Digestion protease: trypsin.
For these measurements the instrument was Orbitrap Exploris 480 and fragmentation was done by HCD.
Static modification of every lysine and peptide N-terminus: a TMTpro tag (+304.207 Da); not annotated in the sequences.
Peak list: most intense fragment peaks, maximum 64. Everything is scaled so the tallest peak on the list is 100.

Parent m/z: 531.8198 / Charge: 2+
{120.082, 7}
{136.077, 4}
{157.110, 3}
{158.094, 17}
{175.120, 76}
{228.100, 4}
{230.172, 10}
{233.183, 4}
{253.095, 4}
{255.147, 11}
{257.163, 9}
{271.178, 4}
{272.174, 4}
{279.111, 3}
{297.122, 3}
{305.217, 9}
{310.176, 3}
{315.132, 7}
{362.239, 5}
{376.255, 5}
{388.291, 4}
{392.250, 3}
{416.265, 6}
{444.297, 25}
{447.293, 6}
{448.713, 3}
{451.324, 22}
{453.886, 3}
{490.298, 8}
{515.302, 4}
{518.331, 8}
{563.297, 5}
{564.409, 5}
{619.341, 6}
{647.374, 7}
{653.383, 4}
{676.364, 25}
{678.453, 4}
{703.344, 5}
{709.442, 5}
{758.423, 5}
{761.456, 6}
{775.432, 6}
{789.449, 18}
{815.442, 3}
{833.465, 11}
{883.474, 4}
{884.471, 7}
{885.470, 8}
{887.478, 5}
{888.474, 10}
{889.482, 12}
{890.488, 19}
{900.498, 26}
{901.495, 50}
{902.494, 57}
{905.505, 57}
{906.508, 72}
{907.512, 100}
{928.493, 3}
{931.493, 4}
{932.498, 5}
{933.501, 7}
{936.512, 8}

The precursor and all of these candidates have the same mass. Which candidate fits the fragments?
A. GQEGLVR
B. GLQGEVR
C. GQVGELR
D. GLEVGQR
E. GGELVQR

A. The matched b and y ions number 7 for A, 3 for B, 4 for C, 2 for D and 2 for E.

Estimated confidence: very likely, 95%
Annotation: {"175.12": "y1", "444.30": "y4", "362.24": "b1", "490.30": "b2", "619.34": "b3", "676.36": "b4", "789.45": "b5", "157.11": "y1-H2O", "158.09": "y1-NH3", "257.16": "y2-NH3", "761.46": "a5", "297.12": "int(QEG-H2O)", "315.13": "int(QEG)", "305.22": "cleaved tag"}
Probable co-eluting peptide: AAAEQLR, 2+, precursor 531.82. Ions: y3 416.27, b2 447.29, b3 518.33, b4 647.37, b5 775.43